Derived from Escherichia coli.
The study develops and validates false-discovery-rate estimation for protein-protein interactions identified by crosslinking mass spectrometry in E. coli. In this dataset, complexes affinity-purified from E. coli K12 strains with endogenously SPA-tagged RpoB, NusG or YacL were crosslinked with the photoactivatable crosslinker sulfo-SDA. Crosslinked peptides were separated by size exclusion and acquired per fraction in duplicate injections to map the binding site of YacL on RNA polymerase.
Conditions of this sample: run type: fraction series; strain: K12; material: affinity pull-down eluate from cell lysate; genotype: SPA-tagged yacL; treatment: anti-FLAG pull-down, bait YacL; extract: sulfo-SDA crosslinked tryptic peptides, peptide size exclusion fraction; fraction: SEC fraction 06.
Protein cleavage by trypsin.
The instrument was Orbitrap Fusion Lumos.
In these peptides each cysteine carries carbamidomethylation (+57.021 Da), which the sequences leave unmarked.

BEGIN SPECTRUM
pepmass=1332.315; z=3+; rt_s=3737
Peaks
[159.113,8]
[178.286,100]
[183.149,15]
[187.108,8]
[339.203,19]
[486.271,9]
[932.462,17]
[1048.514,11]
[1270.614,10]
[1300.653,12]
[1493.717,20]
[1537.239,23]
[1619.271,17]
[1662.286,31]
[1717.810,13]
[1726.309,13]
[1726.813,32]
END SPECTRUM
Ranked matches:
- SVFPIQSYSGNSELQYVSYRLGEPVFDVQECQIR | low
Identified fragments:
932.462	y7
1048.514	y17 2+
1493.717	y25 2+
1537.239	y26 2+ +S
1662.286	y28 2+ +SY
1726.309	y29 2+ +Q
187.108	b2 +SV
1717.810	y29-NH3 2+
159.113	a2
339.203	int PIQ
486.271	int FPIQ
1726.813	y29 2+ isotope